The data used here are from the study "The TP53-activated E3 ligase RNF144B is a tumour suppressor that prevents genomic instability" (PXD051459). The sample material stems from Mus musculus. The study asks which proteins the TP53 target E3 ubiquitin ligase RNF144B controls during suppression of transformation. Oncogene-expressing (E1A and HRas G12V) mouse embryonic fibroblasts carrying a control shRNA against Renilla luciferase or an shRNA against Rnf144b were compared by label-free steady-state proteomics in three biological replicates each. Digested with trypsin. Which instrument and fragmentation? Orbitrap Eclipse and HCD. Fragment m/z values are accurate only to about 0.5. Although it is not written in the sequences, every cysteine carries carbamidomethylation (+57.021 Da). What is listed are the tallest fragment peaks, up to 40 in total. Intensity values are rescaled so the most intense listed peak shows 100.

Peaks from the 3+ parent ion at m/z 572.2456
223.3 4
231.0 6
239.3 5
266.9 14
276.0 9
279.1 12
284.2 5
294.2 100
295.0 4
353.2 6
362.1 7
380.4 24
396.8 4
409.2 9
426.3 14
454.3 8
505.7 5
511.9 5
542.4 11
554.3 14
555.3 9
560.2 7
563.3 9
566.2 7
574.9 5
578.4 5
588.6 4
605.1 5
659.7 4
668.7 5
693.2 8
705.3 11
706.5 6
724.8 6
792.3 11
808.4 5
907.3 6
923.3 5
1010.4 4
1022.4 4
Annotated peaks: 284.2: y2+, 542.4: y4+, 705.3: y5+, 353.2: y5++, 792.3: y6+, 907.3: y7+, 454.3: y7++, 1022.4: y8+, 511.9: y8++, 724.8: y12++, 266.9: b2+, 380.4: b3+, 693.2: b6+, 808.4: b7+, 923.3: b8+, 1010.4: b9+, 505.7: b9++, 362.1: b3-H2O+
Interpretation: HELPTDDDSYEEHK
Confidence in the match: near certain, 99%
Next best: none in contention
Modifications: none
Molecular formula: C72H103N19O30
Monoisotopic mass: 1713.7118 Da
Error: +1.8 ppm
Bond coverage: 8 of 13
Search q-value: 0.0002
Stretches of unproven order: H1-E2, P4-D6, H13-K14